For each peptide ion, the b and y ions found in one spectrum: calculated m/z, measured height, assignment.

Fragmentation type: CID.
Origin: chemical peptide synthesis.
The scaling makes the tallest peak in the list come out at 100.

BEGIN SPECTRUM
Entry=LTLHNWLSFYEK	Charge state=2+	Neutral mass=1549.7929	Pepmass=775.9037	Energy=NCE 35
1404.6947 (14) b11
1336.6685 (9) y10
1275.6521 (10) b10
1223.5844 (25) y9
1112.5887 (12) b9
1086.5255 (91) y8
972.4825 (44) y7
965.5203 (9) b8
878.4883 (22) b7
786.4033 (22) y6
765.4042 (15) b6
719.3617 (31) y11^2+
702.8510 (6) b11^2+
673.3192 (53) y5
668.8379 (70) y10^2+
638.3297 (2) b10^2+
612.2958 (100) y9^2+
586.2871 (19) y4
579.3250 (15) b5
543.7664 (4) y8^2+
465.2820 (16) b4
439.7478 (4) b7^2+
439.2187 (17) y3
383.2057 (2) b6^2+
276.1554 (5) y2
END SPECTRUM

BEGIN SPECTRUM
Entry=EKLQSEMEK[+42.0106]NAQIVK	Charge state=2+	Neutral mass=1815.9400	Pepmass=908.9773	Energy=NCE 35
1670.8418 (17) b14
1571.7734 (33) b13
1559.8098 (38) y13
1458.6893 (25) b12
1446.7257 (23) y12
1330.6307 (21) b11
1318.6671 (100) y11
1259.5936 (11) b10
1231.6351 (39) y10
1145.5507 (29) b9
1102.5925 (70) y9
975.4452 (16) b8
971.5520 (72) y8
846.4026 (33) b7
844.4560 (40) y14^2+
842.5094 (75) y7
835.9246 (49) b14^2+
786.3903 (28) b13^2+
780.4085 (16) y13^2+
729.8483 (8) b12^2+
723.8665 (24) y12^2+
715.3621 (26) b6
672.4039 (87) y6
665.8190 (19) b11^2+
659.8372 (2) y11^2+
630.3005 (7) b10^2+
616.3212 (5) y10^2+
586.3195 (7) b5
573.2790 (4) b9^2+
558.3610 (29) y5
551.7999 (9) y9^2+
499.2875 (19) b4
488.2262 (3) b8^2+
487.3239 (32) y4
486.2797 (5) y8^2+
421.7584 (10) y7^2+
371.2289 (13) b3
359.2653 (26) y3
258.1448 (2) b2
END SPECTRUM

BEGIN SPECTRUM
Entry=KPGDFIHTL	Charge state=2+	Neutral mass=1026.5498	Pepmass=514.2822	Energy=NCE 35
899.4622 (91) y8
896.4625 (4) b8
802.4094 (18) y7
795.4148 (23) b7
745.3879 (1) y6
658.3559 (12) b6
630.3610 (5) y5
545.2719 (2) b5
483.2926 (8) y4
450.2347 (90) y8^2+
448.7349 (100) b8^2+
398.2034 (30) b4
370.2085 (8) y3
329.6816 (14) b6^2+
242.1499 (1) y4^2+
233.1496 (14) y2
226.1550 (17) b2
END SPECTRUM

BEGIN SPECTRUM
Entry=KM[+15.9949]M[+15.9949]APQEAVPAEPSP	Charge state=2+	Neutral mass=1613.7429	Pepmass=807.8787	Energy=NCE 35
1315.6021 (28) b12
1186.5594 (4) b11
1121.5474 (3) y11
1018.4696 (100) b9
919.4012 (5) b8
848.3641 (2) b7
767.3934 (2) y8
750.3471 (14) b14^2+
719.3215 (2) b6
696.3563 (5) y7
658.3047 (5) b12^2+
597.2878 (69) y6
494.2101 (2) b4
429.1980 (2) y4
300.1554 (11) y3
END SPECTRUM

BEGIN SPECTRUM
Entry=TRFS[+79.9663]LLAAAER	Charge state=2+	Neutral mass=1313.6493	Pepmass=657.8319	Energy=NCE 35
1140.5449 (19) b10
1057.5078 (12) y9
1011.5023 (14) b9
940.4652 (18) b8
910.4394 (16) y8
869.4281 (21) b7
798.3910 (44) b6
743.4410 (100) y7
685.3069 (4) b5
630.3569 (93) y6
607.3081 (3) y10^2+
572.2228 (73) b4
570.7761 (16) b10^2+
529.2575 (6) y9^2+
517.2729 (67) y5
506.2548 (10) b9^2+
470.7362 (7) b8^2+
455.7233 (9) y8^2+
446.2358 (55) y4
405.2245 (12) b3
399.6991 (3) b6^2+
375.1987 (31) y3
372.2242 (4) y7^2+
343.1571 (4) b5^2+
315.6821 (3) y6^2+
304.1616 (9) y2
259.1401 (5) y5^2+
258.1561 (21) b2
END SPECTRUM